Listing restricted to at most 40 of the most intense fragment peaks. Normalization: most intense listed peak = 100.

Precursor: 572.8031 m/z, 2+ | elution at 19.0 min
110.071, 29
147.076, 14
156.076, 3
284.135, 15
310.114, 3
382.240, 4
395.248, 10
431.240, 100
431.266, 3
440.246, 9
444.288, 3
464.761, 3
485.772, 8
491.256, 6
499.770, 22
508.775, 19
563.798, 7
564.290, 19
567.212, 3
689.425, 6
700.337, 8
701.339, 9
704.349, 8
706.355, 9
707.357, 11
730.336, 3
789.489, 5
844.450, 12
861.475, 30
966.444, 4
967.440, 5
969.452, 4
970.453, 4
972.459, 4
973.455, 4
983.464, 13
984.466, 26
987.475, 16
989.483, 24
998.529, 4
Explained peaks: {"y1": 147.076, "y2": 284.135, "b3": 689.425, "b5": 861.475, "b5(2+)": 431.240, "b6": 998.529, "b6(2+)": 499.770, "y5-H2O": 567.212, "b5-NH3": 844.450, "b6-NH3(2+)": 491.256, "precursor-H2O(2+)": 563.798, "precursor-NH3(2+)": 564.290, "int. GDH": 310.114, "imm(H)": 110.071}
Proposed sequence: (tmtpro)-RVEGDHQ [medium]

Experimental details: The sample derives from Homo sapiens. The proteins had been digested by trypsin. Spectra were recorded on Orbitrap Exploris 480 using HCD fragmentation.